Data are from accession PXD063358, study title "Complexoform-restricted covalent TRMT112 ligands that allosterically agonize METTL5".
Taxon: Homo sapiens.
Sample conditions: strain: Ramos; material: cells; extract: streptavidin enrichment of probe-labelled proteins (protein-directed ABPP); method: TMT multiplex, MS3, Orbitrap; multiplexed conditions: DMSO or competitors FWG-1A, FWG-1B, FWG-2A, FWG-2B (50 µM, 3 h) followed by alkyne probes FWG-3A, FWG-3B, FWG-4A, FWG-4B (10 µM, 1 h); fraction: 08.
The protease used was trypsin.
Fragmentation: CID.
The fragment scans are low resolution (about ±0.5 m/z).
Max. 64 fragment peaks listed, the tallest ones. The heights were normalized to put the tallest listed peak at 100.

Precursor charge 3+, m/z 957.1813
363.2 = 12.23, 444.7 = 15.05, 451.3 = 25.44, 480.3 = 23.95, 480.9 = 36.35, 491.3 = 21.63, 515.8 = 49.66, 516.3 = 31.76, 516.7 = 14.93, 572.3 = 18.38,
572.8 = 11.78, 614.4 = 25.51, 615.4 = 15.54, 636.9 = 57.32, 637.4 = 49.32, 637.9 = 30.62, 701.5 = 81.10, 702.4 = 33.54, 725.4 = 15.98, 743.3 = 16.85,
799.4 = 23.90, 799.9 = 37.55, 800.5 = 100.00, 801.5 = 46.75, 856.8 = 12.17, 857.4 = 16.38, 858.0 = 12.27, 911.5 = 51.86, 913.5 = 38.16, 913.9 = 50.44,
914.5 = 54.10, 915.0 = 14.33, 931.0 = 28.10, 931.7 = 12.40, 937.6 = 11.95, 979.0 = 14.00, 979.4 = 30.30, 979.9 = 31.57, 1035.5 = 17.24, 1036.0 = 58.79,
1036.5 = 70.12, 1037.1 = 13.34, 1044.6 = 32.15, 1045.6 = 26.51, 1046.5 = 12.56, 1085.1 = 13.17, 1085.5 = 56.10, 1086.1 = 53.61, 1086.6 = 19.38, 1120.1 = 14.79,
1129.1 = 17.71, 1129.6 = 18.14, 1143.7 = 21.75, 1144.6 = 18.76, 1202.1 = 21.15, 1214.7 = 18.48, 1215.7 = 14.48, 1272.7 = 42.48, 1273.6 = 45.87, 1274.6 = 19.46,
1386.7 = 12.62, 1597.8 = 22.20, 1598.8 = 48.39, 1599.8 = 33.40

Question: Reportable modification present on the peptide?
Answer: Yes (a TMTpro tag on the N-terminus and a TMTpro tag on K21).

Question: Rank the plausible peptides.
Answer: (tmtpro)-SVPHYAAIEPDGNGLMIVSYK(tmtpro) (confidence 0.99)

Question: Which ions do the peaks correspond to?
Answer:
- y1+, 451.3
- y2+, 614.4
- y3+, 701.5
- y4+, 800.5
- y6+, 1044.6
- y8+, 1214.7
- y12+, 1597.8
- y12++, 799.9
- b2+, 491.3
- b4+, 725.4
- b4++, 363.2
- b5++, 444.7
- b6++, 480.3
- b7++, 515.8
- b8+, 1143.7
- b8++, 572.3
- b9+, 1272.7
- b9++, 636.9
- b11++, 743.3
- b14++, 857.4
- b15++, 913.9
- b16++, 979.4
- b17++, 1036.0
- b18++, 1085.5
- b19++, 1129.1
- b19-NH3++ or b19-H2O++, 1120.1
- y3+ M+1, 702.4
- y4+ M+1, 801.5
- y6+ M+1, 1045.6
- b8+ M+1, 1144.6
- y8+ M+1, 1215.7

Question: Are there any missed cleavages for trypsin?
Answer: None present.

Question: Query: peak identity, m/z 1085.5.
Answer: Ion b18++ is the peak at m/z 1085.5: the first 18 residues (SVPHYAAIEPDGNGLMIV), charge 2+.

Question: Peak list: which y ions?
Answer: y1, y2, y3, y4, y6, y8 and y12.

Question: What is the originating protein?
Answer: NudC domain-containing protein 1 (NUDCD1, Q96RS6), residues 230 to 250.